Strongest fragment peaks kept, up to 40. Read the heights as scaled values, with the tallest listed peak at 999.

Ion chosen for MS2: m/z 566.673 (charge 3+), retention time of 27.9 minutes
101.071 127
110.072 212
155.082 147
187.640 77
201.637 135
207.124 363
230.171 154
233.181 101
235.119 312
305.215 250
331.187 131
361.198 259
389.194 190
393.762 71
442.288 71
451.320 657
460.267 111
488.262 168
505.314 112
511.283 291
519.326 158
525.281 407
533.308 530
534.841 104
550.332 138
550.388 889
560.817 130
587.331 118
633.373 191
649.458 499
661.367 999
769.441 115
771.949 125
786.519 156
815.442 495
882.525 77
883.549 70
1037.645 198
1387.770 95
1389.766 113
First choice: [TMTpro]-PMQPGPHVVK[TMTpro]
Est. probability: 0.99
PTMs: a TMTpro tag on the N-terminus and a TMTpro tag on K10 | Molecular formula: C65[13C]14H130N16[15N]4O18S | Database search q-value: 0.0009 | From protein: Filamin-B (FLNB, O75369) | Species: Homo sapiens | Residues the ladder does not order: P1-M2, P4-G5
Peak assignments: imm(Q) 101.071, imm(H) 110.072, internal PG 155.082, internal PH-CO 207.124, internal PH 235.119, intact tag 305.215, internal PGPH 389.194, y4^2 393.762, y5^2 442.288, y1 451.320, internal PGPHV 488.262, a2 505.314, y7^2 519.326, b7^2 525.281, b2 533.308, y2 550.388, internal PGPHVV 587.331, a3 633.373, y3 649.458, b3 661.367, y4 786.519, b5 815.442, y7 1037.645

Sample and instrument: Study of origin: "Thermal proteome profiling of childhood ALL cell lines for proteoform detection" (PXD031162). Derived from Homo sapiens. Conditions of this sample: material: cells; health: childhood B cell precursor acute lymphoblastic leukemia; extract: soluble protein after heat treatment; fraction: 57. enzyme=trypsin. Precursors were fragmented using HCD; instrument: Q Exactive HF.